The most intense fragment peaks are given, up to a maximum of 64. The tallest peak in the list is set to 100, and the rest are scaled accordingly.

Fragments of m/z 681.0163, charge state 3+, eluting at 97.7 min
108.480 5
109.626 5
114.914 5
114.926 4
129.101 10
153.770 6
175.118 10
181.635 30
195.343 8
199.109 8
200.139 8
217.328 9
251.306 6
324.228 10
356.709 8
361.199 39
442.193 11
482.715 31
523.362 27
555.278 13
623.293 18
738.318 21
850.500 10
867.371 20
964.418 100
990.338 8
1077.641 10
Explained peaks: 175.118 -> y(1) | 361.199 -> y(2) | 623.293 -> y(4) | 738.318 -> y(5) | 867.371 -> y(6) | 964.418 -> y(7) | 482.715 -> y(7)(2+) | 200.139 -> b(2) | 523.362 -> b(5) | 850.500 -> b(8) | 1077.641 -> b(10) | 199.109 -> int PT | 324.228 -> int PIL | 442.193 -> int PTEN | 555.278 -> int PTENL
Candidate: KAPILPTENLPEDFDWR - near certain
Mods: none
Bonds covered: 9 of 16
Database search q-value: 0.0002
Residues whose order the peaks leave open: K1-A2, P3-L5, P6-E8, N9-L10, F14-D15

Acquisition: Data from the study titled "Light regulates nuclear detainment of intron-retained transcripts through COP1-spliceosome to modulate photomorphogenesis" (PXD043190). The sample was sourced from Arabidopsis thaliana. Experimental condition: genotype: DCS2 overexpression (YFP tag); treatment: immunoprecipitation bait DCS2 (YFP tag). Proteolysis was carried out with trypsin. MS instrument: Orbitrap Fusion | fragmentation: HCD.